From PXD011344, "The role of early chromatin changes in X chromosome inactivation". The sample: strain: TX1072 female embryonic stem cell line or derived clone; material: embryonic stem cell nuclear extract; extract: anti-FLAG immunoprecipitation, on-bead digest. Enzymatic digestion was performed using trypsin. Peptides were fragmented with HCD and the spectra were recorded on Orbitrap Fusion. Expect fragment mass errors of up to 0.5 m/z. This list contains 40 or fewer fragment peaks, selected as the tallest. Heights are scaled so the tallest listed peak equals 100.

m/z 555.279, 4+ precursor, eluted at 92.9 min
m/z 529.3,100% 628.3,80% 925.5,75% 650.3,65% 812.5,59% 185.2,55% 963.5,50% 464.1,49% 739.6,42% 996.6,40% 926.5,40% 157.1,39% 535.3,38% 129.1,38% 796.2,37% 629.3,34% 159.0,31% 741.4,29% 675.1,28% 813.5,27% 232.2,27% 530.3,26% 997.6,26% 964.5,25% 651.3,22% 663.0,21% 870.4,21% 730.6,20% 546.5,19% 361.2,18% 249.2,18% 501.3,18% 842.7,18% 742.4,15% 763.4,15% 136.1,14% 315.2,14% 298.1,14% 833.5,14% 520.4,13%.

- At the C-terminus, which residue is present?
  That is arginine (R).

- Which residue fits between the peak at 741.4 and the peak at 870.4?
  The spacing of 129.0 matches glutamate (E), whose residue mass is 129.0.

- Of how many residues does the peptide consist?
  Number of residues: 19.

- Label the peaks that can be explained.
  232.2: y2 +GR | 361.2: y3 +E | 464.1: y4 +C | 535.3: y5 +A | 650.3: y6 +D | 763.4: y7 +L | 963.5: y9 +SL | 546.5: y10^2+ +K | 675.1: y12^2+ +AW | 739.6: y13^2+ +E | 796.2: y14^2+ +L | 529.3: b4 | 741.4: b6 +VL | 870.4: b7 +E | 842.7: b14^2+ | 157.1: y1-H2O | 730.6: y13-H2O^2+ | 833.5: b14-H2O^2+ | 129.1: a1 | 501.3: a4 | 628.3: b5 or b10^2+ | 663.0: b11-H2O^2+ or b17^3+ | 159.0: immonium W | 530.3: b4 M+1 | 651.3: y6 M+1 | 742.4: b6 M+1 | 964.5: y9 M+1

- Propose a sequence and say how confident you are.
  RENEVLEAWKSLLDACEGR
Certainty: 99%

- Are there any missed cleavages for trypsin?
  No cut occurred after R1 and K10, so the count is 2.